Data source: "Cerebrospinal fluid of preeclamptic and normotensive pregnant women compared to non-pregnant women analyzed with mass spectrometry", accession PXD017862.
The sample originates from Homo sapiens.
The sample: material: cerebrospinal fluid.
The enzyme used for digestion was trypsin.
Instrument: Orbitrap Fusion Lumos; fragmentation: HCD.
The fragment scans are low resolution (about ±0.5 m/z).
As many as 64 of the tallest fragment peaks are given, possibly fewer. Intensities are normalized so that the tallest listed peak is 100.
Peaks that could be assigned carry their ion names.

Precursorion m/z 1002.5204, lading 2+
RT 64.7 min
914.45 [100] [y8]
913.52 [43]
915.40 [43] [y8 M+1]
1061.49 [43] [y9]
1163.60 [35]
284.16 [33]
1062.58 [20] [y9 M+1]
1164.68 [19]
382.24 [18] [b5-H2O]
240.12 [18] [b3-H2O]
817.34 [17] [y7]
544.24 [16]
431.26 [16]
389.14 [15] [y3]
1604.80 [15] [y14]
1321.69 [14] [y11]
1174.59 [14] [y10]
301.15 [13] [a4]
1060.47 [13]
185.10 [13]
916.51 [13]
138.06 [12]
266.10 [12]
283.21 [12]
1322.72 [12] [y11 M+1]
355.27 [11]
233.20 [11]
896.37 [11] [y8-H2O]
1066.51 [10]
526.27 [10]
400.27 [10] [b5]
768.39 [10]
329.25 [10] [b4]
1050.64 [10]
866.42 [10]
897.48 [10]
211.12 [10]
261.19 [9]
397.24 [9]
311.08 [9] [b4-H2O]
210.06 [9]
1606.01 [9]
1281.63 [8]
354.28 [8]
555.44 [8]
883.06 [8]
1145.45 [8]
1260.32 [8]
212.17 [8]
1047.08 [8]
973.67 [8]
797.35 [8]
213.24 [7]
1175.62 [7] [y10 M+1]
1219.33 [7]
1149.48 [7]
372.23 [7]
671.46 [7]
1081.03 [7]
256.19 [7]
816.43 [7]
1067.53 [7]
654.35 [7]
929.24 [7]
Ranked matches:
1. GTVAAPSVFIFPPSDEQ(deam)LK (confidence 45%)
Precursor neutral mass: 2003.026 Da